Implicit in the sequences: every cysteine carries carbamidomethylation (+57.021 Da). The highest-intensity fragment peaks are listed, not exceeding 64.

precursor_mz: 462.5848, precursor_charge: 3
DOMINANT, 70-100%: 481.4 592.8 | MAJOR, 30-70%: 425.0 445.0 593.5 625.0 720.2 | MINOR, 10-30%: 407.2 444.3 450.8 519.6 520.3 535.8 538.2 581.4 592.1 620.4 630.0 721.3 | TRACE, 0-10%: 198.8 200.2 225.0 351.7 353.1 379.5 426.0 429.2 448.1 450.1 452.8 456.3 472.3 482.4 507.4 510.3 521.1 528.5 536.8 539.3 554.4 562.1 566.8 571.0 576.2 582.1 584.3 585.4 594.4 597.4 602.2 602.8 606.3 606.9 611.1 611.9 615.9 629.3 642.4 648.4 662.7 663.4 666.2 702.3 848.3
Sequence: HSAEIKGGTSSIAK (prob. 99%)
Mods: none; Monoisotopic mass: 1384.7310 Da; Precursor mass error: +1.1 ppm; Cleavages seen: 7 of 13; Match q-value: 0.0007; Source protein: 1-acyl-sn-glycerol-3-phosphate acyltransferase (C8U37_10917, A0A2T5IKB8); Protein positions: 118-131; Observed mass: 1384.733 Da; Stretches of unproven order: A3-E4, T9-A13
Peak identities: {"b2": 225.0, "b4 or y9²⁺": 425.0, "y10²⁺": 481.4, "b11-NH3²⁺ or b11-H2O²⁺": 519.6, "b5": 538.2, "b5+i": 539.3, "y12²⁺": 581.4, "y6": 606.3, "b13²⁺": 620.4, "y13²⁺": 625.0, "b6": 666.2, "y8": 720.2, "y8+i": 721.3, "y9": 848.3}

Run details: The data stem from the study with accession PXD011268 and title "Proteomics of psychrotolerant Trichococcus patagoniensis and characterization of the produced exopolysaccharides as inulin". Species: Trichococcus patagoniensis. Sample conditions: strain: DSM 18806T; material: cells; treatment: growth at 30 °C; extract: French press lysate, in-gel tryptic digest; fraction: gel slice d. Digest: trypsin. Tandem mass spectra were obtained on LTQ Orbitrap by means of CID fragmentation. Fragment tolerance: 0.5 m/z.